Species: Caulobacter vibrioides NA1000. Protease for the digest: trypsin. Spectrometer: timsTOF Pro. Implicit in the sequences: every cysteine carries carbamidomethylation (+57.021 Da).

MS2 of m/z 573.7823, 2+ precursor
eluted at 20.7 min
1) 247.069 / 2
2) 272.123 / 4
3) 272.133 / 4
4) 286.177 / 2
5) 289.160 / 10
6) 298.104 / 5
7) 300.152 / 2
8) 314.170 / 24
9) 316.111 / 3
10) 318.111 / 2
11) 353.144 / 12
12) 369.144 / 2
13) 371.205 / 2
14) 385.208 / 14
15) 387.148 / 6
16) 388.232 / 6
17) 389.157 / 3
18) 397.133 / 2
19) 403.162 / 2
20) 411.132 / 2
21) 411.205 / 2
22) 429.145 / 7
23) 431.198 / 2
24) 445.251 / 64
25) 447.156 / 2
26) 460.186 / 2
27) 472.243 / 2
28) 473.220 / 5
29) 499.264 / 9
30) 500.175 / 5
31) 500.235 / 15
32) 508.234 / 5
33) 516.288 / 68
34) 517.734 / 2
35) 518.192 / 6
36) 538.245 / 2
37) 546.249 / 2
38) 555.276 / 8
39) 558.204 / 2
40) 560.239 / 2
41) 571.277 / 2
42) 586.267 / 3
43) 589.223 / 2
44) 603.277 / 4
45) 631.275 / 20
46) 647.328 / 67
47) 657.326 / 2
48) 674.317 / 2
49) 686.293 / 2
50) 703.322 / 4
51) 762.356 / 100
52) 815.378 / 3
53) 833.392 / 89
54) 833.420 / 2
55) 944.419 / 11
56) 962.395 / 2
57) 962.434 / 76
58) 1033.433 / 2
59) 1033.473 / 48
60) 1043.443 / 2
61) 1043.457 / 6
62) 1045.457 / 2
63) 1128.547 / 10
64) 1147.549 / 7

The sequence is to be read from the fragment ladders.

Precursor at m/z 573.7823 and 2+, hence neutral mass 1145.550 Da.

In the y series, reading runs from the C-terminus and begins at water plus a proton (19.018):
y2 289.160: +270.142 = a gap, perhaps N + R
y3 388.232: +99.072 = V
y4 445.251: +57.019 = G
y5 516.288: +71.037 = A
y6 647.328: +131.040 = M
y7 762.356: +115.028 = D
y8 833.392: +71.036 = A
y9 962.434: +129.042 = E
y10 1033.473: +71.039 = A
Subtract the last y ion from the whole peptide (MH+): 113.08 = L/I

The b series is read from the N-terminus and starts from a proton (1.007):
b? 314.170: +313.163 = a gap that this step does not resolve
b? 385.208: +71.038 = A
b? 500.235: +115.027 = D
b? 631.275: +131.040 = M

Sequence with mass gaps: LAEADMAGV[270.142 Da]. Each L may be isoleucine.

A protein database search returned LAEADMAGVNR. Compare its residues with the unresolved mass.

Gap 270.142 -> NR (270.144)
The peptide's calculated mass is 1145.550 Da.

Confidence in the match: very high, 99%
Fragment assignments: 289.160: y2, 388.232: y3, 445.251: y4, 516.288: y5, 647.328: y6, 762.356: y7, 833.392: y8, 962.434: y9, 1033.473: y10, 314.170: b3, 385.208: b4, 500.235: b5, 631.275: b6, 272.133: y2-17, 371.205: y3-17, 499.264: y5-17, 815.378: y8-18, 944.419: y9-18, 508.234: y10-18^2, 286.177: a3, 472.243: a5, 603.277: a6, 272.123: int(AEA), 298.104: int(EAD-18), 316.111: int(EAD), 318.111: int(ADM), 387.148: int(AEAD), 447.156: int(EADM)